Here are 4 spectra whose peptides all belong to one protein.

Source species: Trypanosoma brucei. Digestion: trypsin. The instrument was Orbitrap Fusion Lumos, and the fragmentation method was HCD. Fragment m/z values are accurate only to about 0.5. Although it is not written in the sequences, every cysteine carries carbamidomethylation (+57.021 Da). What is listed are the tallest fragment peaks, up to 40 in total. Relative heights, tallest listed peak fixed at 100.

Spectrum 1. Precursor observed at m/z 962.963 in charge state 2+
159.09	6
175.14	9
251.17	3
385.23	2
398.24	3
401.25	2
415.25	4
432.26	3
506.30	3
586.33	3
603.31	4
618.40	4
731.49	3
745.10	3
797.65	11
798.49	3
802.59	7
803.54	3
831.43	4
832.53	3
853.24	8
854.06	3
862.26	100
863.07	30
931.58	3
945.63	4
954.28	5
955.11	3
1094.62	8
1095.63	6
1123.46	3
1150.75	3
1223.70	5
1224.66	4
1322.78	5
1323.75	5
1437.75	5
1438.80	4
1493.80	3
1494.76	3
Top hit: SDERDVEYEALSVWAR (0.99)
Fragment assignments: 159.09 (imm(W)), 175.14 (y1 or a2), 415.25 (y3-17), 432.26 (y3), 586.33 (b5-17), 603.31 (b5), 618.40 (y5), 731.49 (y6), 797.65 (y13^2), 802.59 (y7), 831.43 (b7), 862.26 (y14^2), 931.58 (y8), 1094.62 (y9), 1123.46 (b9), 1223.70 (y10), 1224.66 (y10 13C), 1322.78 (y11), 1437.75 (y12), 1438.80 (y12 13C), 1493.80 (b13)

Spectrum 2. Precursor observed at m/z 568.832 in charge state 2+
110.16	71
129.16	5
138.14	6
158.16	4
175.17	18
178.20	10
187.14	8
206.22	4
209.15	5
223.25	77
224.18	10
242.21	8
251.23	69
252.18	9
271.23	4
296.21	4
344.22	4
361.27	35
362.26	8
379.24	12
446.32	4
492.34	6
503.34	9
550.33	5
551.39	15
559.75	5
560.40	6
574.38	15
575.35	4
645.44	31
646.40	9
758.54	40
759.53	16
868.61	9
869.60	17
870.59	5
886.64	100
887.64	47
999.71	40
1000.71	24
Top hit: HLQLAAGSALR (0.99)
Fragment assignments: 158.16 (y1-17), 175.17 (y1), 223.25 (a2), 251.23 (b2), 271.23 (y2-17), 361.27 (b3-18), 379.24 (b3), 446.32 (y4), 492.34 (b4), 503.34 (y5), 574.38 (y6), 575.35 (y6 13C), 645.44 (y7), 646.40 (y7 13C), 758.54 (y8), 759.53 (y8 13C), 868.61 (y9-18), 869.60 (y9-17), 870.59 (y9-17 13C), 886.64 (y9), 887.64 (y9 13C), 999.71 (y10), 1000.71 (y10 13C)

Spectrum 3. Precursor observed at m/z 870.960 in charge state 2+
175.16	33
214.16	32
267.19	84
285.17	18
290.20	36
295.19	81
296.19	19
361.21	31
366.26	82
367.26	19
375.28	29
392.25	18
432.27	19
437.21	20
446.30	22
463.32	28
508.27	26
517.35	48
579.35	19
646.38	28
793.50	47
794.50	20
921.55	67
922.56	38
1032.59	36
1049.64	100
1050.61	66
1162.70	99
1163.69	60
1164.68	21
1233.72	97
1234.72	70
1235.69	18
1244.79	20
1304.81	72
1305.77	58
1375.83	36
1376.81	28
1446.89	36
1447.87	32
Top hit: FFAAAALQQFEAASIR (0.99)
Fragment assignments: 175.16 (y1), 267.19 (a2), 295.19 (b2), 366.26 (b3), 367.26 (b3 13C), 375.28 (y3), 437.21 (b4), 446.30 (y4), 508.27 (b5), 517.35 (y5), 579.35 (b6), 646.38 (y6), 793.50 (y7), 794.50 (y7 13C), 921.55 (y8), 922.56 (y8 13C), 1032.59 (y9-17), 1049.64 (y9), 1050.61 (y9 13C), 1162.70 (y10), 1163.69 (y10 13C), 1233.72 (y11), 1234.72 (y11 13C), 1304.81 (y12), 1305.77 (y12 13C), 1375.83 (y13), 1376.81 (y13 13C), 1446.89 (y14), 1447.87 (y14 13C)

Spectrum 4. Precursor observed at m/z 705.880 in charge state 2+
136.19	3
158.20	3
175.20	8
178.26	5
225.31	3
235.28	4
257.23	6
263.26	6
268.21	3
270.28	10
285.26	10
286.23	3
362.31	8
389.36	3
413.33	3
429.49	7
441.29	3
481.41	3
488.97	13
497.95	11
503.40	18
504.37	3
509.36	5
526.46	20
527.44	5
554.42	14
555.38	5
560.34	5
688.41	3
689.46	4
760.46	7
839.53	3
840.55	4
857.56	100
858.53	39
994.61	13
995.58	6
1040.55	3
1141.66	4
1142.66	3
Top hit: LGVFHPAADLSQR (0.99)
Fragment assignments: 158.20 (y1-17), 175.20 (y1), 270.28 (b3), 285.26 (y2-18), 389.36 (a4), 429.49 (y8^2), 488.97 (y9-18^2), 497.95 (y9^2), 503.40 (y4), 504.37 (y4 13C), 526.46 (a5), 554.42 (b5), 555.38 (b5 13C), 689.46 (y6), 760.46 (y7), 839.53 (y8-18), 840.55 (y8-17), 857.56 (y8), 858.53 (y8 13C), 994.61 (y9), 995.58 (y9 13C), 1141.66 (y10), 1142.66 (y10 13C)

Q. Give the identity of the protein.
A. Uncharacterized protein (Tb10.70.1620, Q38B62).

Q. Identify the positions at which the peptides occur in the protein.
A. FFAAAALQQFEAASIR (592-607), LGVFHPAADLSQR (608-620), HLQLAAGSALR (842-852), SDERDVEYEALSVWAR (1072-1087).

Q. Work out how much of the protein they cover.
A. 56 of its 1361 residues (4%).